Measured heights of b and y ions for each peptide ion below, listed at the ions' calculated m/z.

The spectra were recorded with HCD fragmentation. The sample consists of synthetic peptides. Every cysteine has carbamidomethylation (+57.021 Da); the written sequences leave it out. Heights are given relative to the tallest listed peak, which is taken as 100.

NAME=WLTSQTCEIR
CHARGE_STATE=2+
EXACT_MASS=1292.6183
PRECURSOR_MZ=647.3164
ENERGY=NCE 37
      m/z      相対強度        帰属
  994.462       100        y8
  893.415        39        y7
  288.203        26        y2
  678.324        23        y5
 1107.546        21        y9
  175.119        20        y1
  806.383        15        y6
  300.171        13        b2
  577.276        11        y4
  401.218         5        b3
  417.246         4        y3
  877.387         1        b7
//

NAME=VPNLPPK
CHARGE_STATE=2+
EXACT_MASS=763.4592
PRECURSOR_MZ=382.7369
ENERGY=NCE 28
      m/z      相対強度        帰属
  333.203       100      y6++
  341.218        39        y3
  665.398        35        y6
  568.345        14        y5
  454.302         8        y4
  244.166         6        y2
  147.113         5        y1
  197.128         3        b2
  424.255         3        b4
  311.171         2        b3
  521.308         1        b5
  618.361         1        b6
//

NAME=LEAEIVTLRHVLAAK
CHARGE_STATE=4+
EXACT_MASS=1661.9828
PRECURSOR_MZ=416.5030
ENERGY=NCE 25
      m/z      相対強度        帰属
  610.896       100     y11++
  504.819        86      y9++
  554.353        82     y10++
  675.417        33     y12++
  243.134        27        b2
  147.113        20        y1
  474.293        15    y13+++
  314.171        13        b3
  443.214        11        b4
  402.271        10        y4
  289.187         8        y3
  407.599         7    y11+++
  454.295         7      y8++
  501.340         6        y5
  556.298         5        b5
  218.150         5        y2
  710.935         5     y13++
  397.753         4      y7++
  581.833         4     b10++
  369.905         4    y10+++
  336.882         3     y9+++
  638.398         2        y6
//

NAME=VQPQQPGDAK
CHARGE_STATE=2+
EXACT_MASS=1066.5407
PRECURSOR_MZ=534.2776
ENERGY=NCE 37
      m/z      相対強度        帰属
  840.421       100        y8
  487.251        87        y5
  228.134        40        b2
  218.150        39        y2
  420.714        34      y8++
  615.310        20        y6
//

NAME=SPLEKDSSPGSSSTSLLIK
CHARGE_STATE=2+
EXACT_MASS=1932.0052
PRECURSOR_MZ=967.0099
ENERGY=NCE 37
      m/z      相対強度        帰属
 1089.615       100       y11
  298.176        96        b3
  427.219        88        b4
  185.092        85        b2
  147.113        70        y1
  260.197        65        y2
  670.341        54        b6
  844.405        45        b8
 1378.706        41       y14
 1263.679        36       y13
  373.281        32        y3
  757.373        29        b7
 1506.801        29       y15
 1176.647        25       y12
  573.397        24        y5
 1085.511        22       b11
  486.365        18        y4
 1172.543        15       b12
  848.509        15        y8
  555.314        15        b5
  761.477        14        y7
  753.904        14     y15++
  674.445        11        y6
  630.291        11     b13++
//

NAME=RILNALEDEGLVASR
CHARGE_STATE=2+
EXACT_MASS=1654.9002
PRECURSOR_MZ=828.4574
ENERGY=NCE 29
      m/z      相対強度        帰属
  731.405       100        y7
  925.510        86        b8
  602.362        39        y6
  175.119        33        y1
  846.432        21        y8
  810.483        21        b7
 1111.574        18       b10
 1224.658        16       b11
 1054.553        15        b9
  556.291        12     b10++
 1499.806        12       y14
 1323.727        10       b12
 1386.722         8       y13
 1481.796         8       b14
  975.474         8        y9
 1088.558         8       y10
  333.188         7        y3
 1394.764         7       b13
  262.151         7        y2
 1159.595         6       y11
  497.319         6        b4
  612.833         6     b11++
  681.441         6        b6
 1273.638         6       y12
  383.277         5        b3
  270.192         5        b2
  432.257         5        y4
  568.357         5        b5
  527.780         4      b9++
  662.367         3     b12++
  463.259         2      b8++
  545.341         2        y5
  697.886         1     b13++
//

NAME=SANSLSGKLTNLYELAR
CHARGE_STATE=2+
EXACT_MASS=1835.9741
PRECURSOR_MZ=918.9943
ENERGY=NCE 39
      m/z      相対強度        帰属
 1364.753       100       y12
 1092.605        90        y9
  979.521        85        y8
  175.119        58        y1
 1277.721        56       y11
  360.151        47        b4
  159.076        44        b2
  359.240        39        y3
  878.473        38        y7
  651.346        33        y5
  273.119        31        b3
  764.430        22        y6
 1477.837        19       y13
 1220.700        18       y10
  488.283        15        y4
  246.156        13        y2
  858.468         6        b9
 1564.869         6       y14
  473.235         4        b5
  610.854         3     y10++
//

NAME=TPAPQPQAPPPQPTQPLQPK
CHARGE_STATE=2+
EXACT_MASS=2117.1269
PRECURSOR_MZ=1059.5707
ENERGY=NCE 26
      m/z      相対強度        帰属
 1327.737       100       y12
  791.405        89        b8
  925.002        88     y17++
  960.521        48     y18++
  812.446        42     y15++
  495.256        35        b5
  582.361        25        y5
  244.166        24        y2
  908.520        16        y8
 1210.621        16       b12
 1230.684        13       y11
 1398.774        12       y13
  720.367        11        b7
  664.372        11     y12++
 1623.885        10       y15
 1536.781         8       b15
  888.457         8        b9
 1009.047         7     y19++
  372.224         5        y3
 1133.631         3       y10
  710.420         3        y6
  199.108         2        b2
 1408.722         1       b14
  270.145         1        b3
  876.476         1     y16++
  985.510         1       b10
 1874.976         1       b18
  592.309         1        b6
  367.198         1        b4
//

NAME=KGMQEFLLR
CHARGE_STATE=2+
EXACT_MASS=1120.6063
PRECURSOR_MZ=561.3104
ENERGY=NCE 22
      m/z      相対強度        帰属
  993.519       100        y8
  175.119        27        y1
  947.502        20        b8
  548.355        19        y4
  677.398        16        y5
  805.457        14        y6
  936.497        14        y7
  574.265        12        b5
  288.203         8        y2
  834.418         7        b7
  186.124         7        b2
  317.164         6        b3
  401.287         5        y3
  497.263         4      y8++
  445.223         3        b4
//